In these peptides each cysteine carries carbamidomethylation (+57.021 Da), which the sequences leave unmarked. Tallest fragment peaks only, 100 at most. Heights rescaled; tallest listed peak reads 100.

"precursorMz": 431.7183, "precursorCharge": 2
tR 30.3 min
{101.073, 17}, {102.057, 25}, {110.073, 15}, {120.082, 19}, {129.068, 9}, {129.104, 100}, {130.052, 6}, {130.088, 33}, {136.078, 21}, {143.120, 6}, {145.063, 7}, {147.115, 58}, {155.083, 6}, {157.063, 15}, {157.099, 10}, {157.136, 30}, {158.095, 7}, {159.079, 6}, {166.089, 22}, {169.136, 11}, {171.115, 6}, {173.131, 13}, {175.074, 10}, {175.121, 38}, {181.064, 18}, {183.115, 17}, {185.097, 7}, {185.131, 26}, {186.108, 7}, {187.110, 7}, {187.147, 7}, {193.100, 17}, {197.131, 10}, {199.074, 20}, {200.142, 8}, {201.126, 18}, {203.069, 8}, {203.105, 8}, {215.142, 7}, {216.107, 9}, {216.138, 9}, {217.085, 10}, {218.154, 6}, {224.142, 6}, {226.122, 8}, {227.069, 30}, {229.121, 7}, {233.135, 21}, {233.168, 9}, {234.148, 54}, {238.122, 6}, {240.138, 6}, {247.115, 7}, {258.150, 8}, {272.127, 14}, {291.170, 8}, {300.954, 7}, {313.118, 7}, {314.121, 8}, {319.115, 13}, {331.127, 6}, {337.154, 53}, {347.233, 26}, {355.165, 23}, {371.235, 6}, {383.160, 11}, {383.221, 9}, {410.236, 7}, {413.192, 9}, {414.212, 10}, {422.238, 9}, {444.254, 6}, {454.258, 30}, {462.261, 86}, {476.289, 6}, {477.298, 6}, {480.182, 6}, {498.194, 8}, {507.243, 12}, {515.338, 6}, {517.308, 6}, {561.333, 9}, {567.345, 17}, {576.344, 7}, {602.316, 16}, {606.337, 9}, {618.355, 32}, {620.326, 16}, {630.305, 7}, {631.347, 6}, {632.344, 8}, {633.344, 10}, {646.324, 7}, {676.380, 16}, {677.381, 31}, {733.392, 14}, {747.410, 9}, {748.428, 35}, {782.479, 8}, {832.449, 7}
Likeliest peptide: EDGVDLSK, probability 0.98
Molecular formula: C35H59N9O16
Calculated mass: 861.4080 Da
Precursor mass error: +16.3 ppm
Backbone bonds with an ion: 6 of 7
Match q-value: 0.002
Fragment ions:
y1	147.115
y2	234.148
y3	347.233
y4	462.261
y5	561.333
y6	618.355
y1-18	129.104
y1-17	130.088
y2-18	216.138
y4-18	444.254
b2-18	227.069
b4-18	383.160
b5-18	498.194
a1	102.057
a2	217.085
DGV internal	272.127

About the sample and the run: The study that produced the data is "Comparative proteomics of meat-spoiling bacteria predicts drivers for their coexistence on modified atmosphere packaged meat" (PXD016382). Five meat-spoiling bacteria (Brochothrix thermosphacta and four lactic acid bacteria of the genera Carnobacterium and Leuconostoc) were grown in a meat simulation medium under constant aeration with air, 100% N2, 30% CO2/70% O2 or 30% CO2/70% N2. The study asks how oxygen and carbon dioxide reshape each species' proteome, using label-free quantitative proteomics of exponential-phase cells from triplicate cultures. Sample details: material: bacterial cells; medium: meat simulation medium; time: exponential growth phase. For digestion, trypsin was used. These are HCD spectra acquired on Q Exactive HF-X.